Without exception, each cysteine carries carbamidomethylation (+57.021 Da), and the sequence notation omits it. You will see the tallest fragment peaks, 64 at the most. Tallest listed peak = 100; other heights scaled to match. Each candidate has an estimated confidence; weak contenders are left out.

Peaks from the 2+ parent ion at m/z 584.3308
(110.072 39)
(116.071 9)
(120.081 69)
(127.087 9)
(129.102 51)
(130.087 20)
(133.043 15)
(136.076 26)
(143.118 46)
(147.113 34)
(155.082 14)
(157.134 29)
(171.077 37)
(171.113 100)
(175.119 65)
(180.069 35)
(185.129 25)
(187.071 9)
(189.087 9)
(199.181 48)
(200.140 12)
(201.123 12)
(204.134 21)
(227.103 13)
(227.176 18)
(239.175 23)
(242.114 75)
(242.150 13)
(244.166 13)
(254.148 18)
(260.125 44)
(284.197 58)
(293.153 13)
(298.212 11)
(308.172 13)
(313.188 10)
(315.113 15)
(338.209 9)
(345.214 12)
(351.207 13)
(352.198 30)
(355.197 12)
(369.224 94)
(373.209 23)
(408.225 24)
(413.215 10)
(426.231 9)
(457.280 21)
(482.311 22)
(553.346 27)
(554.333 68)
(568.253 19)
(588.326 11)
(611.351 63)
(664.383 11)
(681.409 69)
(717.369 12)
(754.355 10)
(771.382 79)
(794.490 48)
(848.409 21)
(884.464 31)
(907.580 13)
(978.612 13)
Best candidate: VALLCGPPGVGK
How sure: secure
Alternative assignments: none
PTMs: only the fixed ones; Molecular formula: C52H90N14O14S; Share of listed intensity explained: 37%; Bonds covered: 8 of 11; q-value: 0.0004
Fragment matches: b2 (171.113); y8 (771.382); y6 (554.333); y7 (611.351); b3 (284.197); y1-H2O (129.102); a2 (143.118); y1 (147.113); y9 (884.464); internal PPGVG (408.225); y2 (204.134); y5 (457.280); y1-NH3 (130.087); internal PGV (254.148); imm C(cam) (133.043); internal CGP (315.113); internal ALL (298.212); y8-NH3 (754.355)

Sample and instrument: The study covers Spodoptera frugiperda and Trichoplusia ni. Recorded for this sample: strain: Sf21; material: cells; extract: tryptic peptides, high pH reversed-phase prefractionated; method: MaxQuant Andromeda peak list, HCD FTMS. Protein cleavage by trypsin. Processing: isotope clusters collapsed and converted to charge 1; other peaks left as measured.